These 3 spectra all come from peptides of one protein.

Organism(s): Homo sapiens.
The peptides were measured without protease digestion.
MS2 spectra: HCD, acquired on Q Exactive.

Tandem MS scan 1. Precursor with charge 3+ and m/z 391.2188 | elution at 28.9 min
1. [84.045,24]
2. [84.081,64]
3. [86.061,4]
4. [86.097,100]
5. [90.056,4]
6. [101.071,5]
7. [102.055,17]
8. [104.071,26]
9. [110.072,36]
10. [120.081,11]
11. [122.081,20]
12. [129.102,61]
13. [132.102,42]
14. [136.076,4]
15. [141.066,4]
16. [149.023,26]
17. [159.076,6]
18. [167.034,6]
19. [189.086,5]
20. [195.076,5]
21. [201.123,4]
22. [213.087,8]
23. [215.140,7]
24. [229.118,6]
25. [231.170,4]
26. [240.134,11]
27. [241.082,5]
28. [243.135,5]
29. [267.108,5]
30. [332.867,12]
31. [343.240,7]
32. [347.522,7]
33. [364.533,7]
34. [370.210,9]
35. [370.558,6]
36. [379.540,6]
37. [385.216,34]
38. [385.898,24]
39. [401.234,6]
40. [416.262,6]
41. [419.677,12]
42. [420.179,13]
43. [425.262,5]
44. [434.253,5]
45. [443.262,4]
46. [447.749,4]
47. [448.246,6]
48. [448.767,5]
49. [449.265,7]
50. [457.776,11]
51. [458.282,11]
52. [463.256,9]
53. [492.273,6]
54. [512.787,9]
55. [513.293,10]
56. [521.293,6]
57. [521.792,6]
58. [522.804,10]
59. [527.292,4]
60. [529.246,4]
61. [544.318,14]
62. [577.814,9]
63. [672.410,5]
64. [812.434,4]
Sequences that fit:
* QELEKQRQL [99%]
Explained peaks: 86.097 -> imm L/I, 84.081 -> imm K-NH3, 132.102 -> y1, 385.216 -> parent-H2O+++, 84.045 -> imm E-H2O, 102.055 -> imm E, 544.318 -> y4, 458.282 -> y7++ isotope, 457.776 -> y7++, 513.293 -> y8-H2O++, 449.265 -> y7-NH3++, 401.234 -> y6++, 416.262 -> y3, 101.071 -> a1, 241.082 -> b2-NH3, 243.135 -> y2-NH3, 672.410 -> y5, 448.767 -> y7-H2O++, 447.749 -> b7-H2O++, 527.292 -> y4-NH3

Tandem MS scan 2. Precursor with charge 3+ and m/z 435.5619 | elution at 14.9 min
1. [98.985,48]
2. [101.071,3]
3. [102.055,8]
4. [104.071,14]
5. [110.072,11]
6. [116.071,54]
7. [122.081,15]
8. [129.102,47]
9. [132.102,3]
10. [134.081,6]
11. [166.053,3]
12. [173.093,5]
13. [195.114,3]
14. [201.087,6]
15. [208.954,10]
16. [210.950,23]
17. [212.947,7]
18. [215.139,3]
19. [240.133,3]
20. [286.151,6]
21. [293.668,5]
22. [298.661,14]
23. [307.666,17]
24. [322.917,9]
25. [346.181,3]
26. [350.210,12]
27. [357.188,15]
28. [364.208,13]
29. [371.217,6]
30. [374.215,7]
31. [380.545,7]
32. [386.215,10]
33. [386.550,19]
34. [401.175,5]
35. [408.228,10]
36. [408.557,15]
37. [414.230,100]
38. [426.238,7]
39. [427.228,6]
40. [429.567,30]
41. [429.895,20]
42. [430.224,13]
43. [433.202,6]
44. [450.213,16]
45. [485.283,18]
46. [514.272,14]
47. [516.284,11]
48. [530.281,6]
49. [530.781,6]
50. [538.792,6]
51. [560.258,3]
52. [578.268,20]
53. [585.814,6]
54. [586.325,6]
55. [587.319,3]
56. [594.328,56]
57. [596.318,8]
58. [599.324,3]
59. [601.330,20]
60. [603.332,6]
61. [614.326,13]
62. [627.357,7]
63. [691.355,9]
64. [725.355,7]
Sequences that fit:
* REAKELQQRM[Oxidation] [99%]
Explained peaks: 414.230 -> parent-CH4SO+++, 578.268 -> y4, 485.283 -> b4, 307.666 -> b5++, 450.213 -> y3, 357.188 -> b3, 298.661 -> b5-H2O++, 514.272 -> y4-CH4SO, 614.326 -> b5, 364.208 -> b6++, 386.215 -> y3-CH4SO, 691.355 -> y5, 596.318 -> b5-H2O, 102.055 -> imm E, 627.357 -> y5-CH4SO, 286.151 -> b2, 560.258 -> y4-H2O, 101.071 -> imm Q, 166.053 -> y1, 346.181 -> y5++

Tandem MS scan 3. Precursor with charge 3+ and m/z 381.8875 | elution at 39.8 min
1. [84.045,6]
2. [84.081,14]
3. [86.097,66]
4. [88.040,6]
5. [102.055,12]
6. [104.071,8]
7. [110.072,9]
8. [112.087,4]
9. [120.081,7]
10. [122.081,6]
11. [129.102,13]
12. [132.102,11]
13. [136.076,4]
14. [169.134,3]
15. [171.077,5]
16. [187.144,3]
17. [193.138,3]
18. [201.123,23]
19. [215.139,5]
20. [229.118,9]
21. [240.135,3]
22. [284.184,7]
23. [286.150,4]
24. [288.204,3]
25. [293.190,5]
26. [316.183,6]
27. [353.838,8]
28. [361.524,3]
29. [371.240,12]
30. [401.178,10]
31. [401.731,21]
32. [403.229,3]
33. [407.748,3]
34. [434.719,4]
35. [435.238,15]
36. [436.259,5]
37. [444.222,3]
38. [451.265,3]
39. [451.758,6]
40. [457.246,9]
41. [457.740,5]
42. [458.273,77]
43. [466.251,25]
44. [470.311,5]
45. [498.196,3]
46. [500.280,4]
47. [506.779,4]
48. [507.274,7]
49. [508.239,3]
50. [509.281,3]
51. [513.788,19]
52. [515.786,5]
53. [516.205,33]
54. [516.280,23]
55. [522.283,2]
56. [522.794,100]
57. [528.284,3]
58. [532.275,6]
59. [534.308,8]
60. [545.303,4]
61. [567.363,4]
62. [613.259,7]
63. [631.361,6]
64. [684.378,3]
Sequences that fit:
* VETLRQERL [98%]
Explained peaks: 522.794 -> y8++, 458.273 -> y7++, 86.097 -> imm L/I, 201.123 -> a2, 513.788 -> y8-H2O++, 371.240 -> int TLR, 102.055 -> imm E, 132.102 -> y1, 229.118 -> b2, 84.045 -> imm E-H2O, 215.139 -> int TL, 500.280 -> int ETLR, 506.779 -> b8++, 545.303 -> y4, 112.087 -> imm R-NH3, 407.748 -> y6++, 187.144 -> int TL-CO, 288.204 -> y2, 684.378 -> y5-NH3
Further peaks fit a co-eluting peptide: REDDPVRM[Oxidation]L [z=3] - 286.150 -> b2, 401.178 -> b3, 435.238 -> y3, 516.205 -> b4, 534.308 -> y4, 613.259 -> b5, 631.361 -> y5

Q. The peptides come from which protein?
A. Plectin (PLEC, Q15149).